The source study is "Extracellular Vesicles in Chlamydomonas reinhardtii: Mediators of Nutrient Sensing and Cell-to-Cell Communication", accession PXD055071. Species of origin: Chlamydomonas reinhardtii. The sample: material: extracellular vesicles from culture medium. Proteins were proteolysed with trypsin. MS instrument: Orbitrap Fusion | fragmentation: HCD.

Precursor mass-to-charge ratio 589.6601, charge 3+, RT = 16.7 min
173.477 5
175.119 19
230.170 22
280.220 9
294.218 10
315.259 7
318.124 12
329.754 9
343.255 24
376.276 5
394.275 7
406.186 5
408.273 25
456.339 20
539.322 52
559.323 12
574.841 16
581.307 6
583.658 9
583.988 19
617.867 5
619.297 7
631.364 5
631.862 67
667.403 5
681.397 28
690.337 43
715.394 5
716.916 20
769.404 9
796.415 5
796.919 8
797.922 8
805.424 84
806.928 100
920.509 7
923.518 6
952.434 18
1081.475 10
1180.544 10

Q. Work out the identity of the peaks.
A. y1 (175.12); y3 (406.19); y5 (619.30); y6 (690.34); y8 (952.43); y9 (1081.48); y10 (1180.54); b1²⁺ (294.22); b3²⁺ (408.27); b5²⁺ (539.32); b6²⁺ (574.84); b7²⁺ (631.86); b8²⁺ (681.40); b9²⁺ (716.92); y2-NH3 (318.12); parent-H2O³⁺ (583.66); parent-NH3³⁺ (583.99); whole tag (230.17)

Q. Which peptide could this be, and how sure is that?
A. [TMT6plex]-K[TMT6plex]VEFDANVAC[Carbamidomethyl]R - 99%

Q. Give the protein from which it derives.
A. Pherophorin domain-containing protein (CHLRE_12g549000v5, A8IYF5), residues 77 to 87; it is shared, with other genes numbering 1.